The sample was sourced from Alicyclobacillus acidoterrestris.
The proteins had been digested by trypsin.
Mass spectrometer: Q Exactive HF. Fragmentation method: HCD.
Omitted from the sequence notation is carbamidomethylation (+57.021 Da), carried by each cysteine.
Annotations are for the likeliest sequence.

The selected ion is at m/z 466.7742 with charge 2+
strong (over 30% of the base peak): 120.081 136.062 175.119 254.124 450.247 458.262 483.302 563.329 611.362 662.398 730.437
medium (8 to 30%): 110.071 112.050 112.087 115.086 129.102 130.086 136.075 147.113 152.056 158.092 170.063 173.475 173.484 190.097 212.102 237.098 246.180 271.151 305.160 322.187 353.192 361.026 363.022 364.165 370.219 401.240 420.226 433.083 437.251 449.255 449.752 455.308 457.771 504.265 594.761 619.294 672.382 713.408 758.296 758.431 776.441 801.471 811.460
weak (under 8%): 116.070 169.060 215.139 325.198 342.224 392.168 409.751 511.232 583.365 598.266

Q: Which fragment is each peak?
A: 175.12: y1, 322.19: y2, 450.25: y3, 563.33: y4, 662.40: y5, 409.75: y6^2+, 271.15: b2, 370.22: b3, 483.30: b4, 611.36: b5, 758.43: b6, 158.09: y1-NH3, 305.16: y2-NH3, 801.47: y6-NH3, 401.24: y6-NH3^2+, 254.12: b2-NH3, 353.19: b3-NH3, 342.22: a3, 455.31: a4, 583.37: a5, 730.44: a6, 457.77: precursor-H2O^2+, 458.26: precursor-NH3^2+, 112.09: imm. R-NH3, 120.08: imm. F

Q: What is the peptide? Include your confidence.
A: NRVIQFR
Reliability: confident, 99%

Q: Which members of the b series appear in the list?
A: b2, b3, b4, b5 and b6.

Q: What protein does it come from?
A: Acyl-CoA dehydrogenase family protein (K1I37_18430, T0CJG8), residues 32 to 38.

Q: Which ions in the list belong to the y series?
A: y1, y2, y3, y4, y5 and y6.